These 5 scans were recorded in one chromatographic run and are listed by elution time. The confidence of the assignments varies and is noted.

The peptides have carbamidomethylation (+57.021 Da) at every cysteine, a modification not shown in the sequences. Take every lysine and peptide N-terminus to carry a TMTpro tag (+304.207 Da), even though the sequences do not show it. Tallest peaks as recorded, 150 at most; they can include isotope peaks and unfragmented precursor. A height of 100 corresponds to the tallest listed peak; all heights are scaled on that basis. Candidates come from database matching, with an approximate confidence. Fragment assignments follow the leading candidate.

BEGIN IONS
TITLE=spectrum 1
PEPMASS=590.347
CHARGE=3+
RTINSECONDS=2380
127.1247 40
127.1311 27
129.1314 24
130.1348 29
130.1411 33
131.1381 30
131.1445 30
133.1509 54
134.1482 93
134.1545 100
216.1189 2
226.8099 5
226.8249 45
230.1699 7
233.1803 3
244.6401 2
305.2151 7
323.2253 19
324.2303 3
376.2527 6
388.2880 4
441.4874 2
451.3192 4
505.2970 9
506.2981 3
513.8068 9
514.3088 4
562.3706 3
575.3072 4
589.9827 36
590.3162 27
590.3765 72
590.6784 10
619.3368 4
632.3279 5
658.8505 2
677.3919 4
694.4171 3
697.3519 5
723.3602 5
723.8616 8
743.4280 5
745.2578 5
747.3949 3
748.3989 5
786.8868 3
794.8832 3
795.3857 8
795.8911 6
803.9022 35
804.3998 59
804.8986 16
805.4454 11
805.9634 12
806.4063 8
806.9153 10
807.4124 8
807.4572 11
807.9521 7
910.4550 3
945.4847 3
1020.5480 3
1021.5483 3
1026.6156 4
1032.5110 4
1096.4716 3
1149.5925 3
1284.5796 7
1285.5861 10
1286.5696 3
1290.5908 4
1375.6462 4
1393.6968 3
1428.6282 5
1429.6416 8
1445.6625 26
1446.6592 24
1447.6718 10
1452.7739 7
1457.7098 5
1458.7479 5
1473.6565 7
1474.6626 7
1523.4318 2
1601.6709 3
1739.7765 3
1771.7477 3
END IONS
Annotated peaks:
mz,ion
451.3192,y1 +K
743.4280,y3 +YE
945.4847,y5 +SD
1032.5110,y6 +S
1026.6156,b4
513.8068,b4^2+
505.2970,b4-NH3^2+
305.2151,cleaved tag
127.1247,reporter
127.1311,reporter
129.1314,reporter
130.1348,reporter
130.1411,reporter
131.1381,reporter
131.1445,reporter
133.1509,reporter
134.1482,reporter
134.1545,reporter
514.3088,b4^2+ 13C
First choice: KSSDYEK
Confidence: 60%

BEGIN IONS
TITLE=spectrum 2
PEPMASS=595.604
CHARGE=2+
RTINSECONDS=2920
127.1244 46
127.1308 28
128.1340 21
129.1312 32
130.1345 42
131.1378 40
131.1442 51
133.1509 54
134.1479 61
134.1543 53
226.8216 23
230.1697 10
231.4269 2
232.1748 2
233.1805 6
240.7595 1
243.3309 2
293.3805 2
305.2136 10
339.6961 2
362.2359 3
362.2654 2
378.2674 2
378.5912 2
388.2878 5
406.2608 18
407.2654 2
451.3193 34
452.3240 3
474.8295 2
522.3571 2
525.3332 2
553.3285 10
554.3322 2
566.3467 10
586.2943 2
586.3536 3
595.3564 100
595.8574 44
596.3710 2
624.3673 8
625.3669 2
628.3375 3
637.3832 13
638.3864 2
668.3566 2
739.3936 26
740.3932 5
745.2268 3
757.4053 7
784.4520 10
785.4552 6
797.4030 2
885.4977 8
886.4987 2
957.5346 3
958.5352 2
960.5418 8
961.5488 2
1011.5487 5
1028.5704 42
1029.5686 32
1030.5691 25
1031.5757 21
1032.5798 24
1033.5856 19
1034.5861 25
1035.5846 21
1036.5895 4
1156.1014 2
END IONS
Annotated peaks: nothing assigned
First choice: no reliable match

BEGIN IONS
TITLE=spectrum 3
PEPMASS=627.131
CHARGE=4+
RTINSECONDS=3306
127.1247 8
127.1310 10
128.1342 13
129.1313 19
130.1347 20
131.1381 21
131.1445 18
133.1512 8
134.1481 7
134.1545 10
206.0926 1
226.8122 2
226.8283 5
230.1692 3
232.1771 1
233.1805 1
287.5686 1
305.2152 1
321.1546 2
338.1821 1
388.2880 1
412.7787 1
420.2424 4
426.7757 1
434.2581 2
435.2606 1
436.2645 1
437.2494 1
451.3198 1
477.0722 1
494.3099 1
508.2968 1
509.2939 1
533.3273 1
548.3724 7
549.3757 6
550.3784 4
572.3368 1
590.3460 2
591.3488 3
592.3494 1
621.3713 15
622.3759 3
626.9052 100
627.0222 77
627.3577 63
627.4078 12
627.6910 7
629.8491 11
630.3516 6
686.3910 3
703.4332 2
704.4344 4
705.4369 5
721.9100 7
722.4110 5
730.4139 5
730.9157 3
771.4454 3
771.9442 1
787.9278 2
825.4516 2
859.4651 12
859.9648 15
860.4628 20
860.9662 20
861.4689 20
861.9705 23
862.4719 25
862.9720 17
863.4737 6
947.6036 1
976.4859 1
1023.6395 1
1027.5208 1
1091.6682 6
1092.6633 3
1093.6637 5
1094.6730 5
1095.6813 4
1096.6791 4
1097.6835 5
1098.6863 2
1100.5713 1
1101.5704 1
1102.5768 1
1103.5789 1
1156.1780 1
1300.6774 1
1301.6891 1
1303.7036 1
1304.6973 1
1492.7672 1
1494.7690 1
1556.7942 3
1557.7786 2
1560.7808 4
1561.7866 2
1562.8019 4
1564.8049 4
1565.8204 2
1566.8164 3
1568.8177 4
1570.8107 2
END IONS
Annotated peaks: nothing assigned
First choice: unassigned

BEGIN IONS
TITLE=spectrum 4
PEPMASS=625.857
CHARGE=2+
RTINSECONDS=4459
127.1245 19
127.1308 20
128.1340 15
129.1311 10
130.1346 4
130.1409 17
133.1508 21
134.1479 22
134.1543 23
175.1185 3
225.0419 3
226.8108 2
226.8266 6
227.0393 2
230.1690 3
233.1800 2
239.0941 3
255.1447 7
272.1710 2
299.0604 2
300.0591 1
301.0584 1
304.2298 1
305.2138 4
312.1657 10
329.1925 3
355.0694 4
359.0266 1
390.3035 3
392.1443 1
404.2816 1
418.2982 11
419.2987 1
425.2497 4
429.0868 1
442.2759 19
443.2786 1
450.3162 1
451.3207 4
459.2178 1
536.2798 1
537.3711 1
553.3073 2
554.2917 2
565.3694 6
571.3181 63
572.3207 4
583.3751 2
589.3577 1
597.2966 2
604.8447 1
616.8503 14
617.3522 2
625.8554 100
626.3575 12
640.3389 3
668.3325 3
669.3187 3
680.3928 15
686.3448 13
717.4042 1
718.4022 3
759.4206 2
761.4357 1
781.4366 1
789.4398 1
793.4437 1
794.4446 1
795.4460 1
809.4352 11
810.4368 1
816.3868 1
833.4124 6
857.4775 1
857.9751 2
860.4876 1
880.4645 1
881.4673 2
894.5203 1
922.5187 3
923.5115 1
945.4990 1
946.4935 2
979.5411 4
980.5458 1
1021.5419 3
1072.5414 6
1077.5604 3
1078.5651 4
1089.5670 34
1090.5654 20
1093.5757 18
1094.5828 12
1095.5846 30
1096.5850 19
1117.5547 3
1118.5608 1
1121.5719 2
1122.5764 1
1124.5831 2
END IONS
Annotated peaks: nothing assigned
First choice: not identified

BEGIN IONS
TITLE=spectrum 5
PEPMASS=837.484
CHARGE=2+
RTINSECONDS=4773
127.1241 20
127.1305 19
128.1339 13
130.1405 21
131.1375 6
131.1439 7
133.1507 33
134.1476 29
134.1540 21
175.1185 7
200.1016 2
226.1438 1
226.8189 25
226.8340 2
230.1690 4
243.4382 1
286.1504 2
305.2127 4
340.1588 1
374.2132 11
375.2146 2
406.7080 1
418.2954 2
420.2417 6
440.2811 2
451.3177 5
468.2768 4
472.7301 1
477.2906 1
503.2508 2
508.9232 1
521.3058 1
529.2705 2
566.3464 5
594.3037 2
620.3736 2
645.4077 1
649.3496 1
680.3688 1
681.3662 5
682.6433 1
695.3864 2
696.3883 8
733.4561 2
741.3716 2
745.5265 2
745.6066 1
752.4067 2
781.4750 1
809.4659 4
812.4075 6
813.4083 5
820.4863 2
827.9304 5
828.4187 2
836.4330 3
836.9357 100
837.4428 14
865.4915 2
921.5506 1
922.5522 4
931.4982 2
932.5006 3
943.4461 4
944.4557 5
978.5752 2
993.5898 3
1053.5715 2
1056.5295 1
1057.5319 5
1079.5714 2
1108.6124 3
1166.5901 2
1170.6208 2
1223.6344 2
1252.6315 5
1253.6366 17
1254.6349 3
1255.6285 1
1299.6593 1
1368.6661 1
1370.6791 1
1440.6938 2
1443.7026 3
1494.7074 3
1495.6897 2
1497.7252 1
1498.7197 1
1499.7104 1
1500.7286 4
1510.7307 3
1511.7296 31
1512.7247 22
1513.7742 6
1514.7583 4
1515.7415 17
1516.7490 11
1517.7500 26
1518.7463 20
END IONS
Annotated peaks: nothing assigned
First choice: not identified
Some peaks fit a peptide that may have been co-isolated: DSSFAMLLEAQR, charge 2, m/z 836.44; its peaks: y1 175.1185, y3 374.2132, b3 594.3037, b4 741.3716, b5 812.4075, y8 931.4982, b6 943.4461, b7 1056.5295, y11 1252.6315

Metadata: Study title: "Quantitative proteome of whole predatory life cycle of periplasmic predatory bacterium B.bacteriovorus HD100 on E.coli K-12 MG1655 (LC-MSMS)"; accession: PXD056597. Sample source (organism): Bdellovibrio bacteriovorus HD100. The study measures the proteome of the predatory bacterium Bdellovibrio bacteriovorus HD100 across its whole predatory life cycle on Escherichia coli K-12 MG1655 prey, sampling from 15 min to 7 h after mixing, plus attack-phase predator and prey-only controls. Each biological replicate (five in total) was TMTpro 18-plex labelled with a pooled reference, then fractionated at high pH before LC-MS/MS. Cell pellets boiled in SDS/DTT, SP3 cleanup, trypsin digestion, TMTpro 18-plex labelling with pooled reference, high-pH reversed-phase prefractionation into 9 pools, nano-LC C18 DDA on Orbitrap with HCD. Experimental condition: strain: HD100 and K-12 MG1655; material: cell pellet; genotype: wild type; medium: Ca/HEPES buffer. Proteins were proteolysed with trypsin. MS used: Orbitrap Fusion Lumos.